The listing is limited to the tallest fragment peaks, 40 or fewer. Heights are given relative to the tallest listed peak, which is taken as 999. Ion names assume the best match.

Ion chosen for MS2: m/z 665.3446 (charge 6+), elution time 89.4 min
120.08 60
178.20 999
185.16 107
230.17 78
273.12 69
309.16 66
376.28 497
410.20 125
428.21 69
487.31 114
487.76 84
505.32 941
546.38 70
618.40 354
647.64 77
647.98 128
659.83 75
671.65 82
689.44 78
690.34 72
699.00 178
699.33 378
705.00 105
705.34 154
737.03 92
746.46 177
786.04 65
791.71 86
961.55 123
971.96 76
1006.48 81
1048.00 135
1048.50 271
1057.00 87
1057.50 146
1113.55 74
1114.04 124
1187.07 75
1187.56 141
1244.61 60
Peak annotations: y2 (505.32); y1 (376.28); y3 (618.40); b21-H2O++ isotope (1048.50); y5 (746.46); b21+++ isotope (705.34); b21++ isotope (1057.50); b23++ isotope (1187.56); b21-H2O++ (1048.00); b19+++ isotope (647.98); b22++ isotope (1114.04); y7 (961.55); y2-H2O (487.31); a2 (185.16); b21+++ (705.00); b21++ (1057.00); b23+++ (791.71); b9++ (487.76); b20++ (1006.48); whole tag (230.17); y4 (689.44); b19+++ (647.64); b23++ (1187.07); b22++ (1113.55); int SQG (273.12); int PTQT (428.21)
Best match: VISHAISEHVEDAGVHSGDATLM[+15.9949]LPTQTISQGAIEK[+229.1629] (90%)
Formula: C168[13C]4H281N46[15N]O59S
Mass error: -0.5 ppm
Explained intensity: 65%
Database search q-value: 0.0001

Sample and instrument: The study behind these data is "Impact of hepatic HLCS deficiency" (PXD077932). The sample under study is from Mus musculus. Conditions of this sample: run type: fraction series; material: liver; genotype: Hlcs floxed; time: 24 h fasted; tmt mix: eGFP-injected control and iCre-injected Hlcs liver knockout; fraction: 16. The sample was digested using trypsin. Spectra from Orbitrap Fusion Lumos, fragmentation method HCD.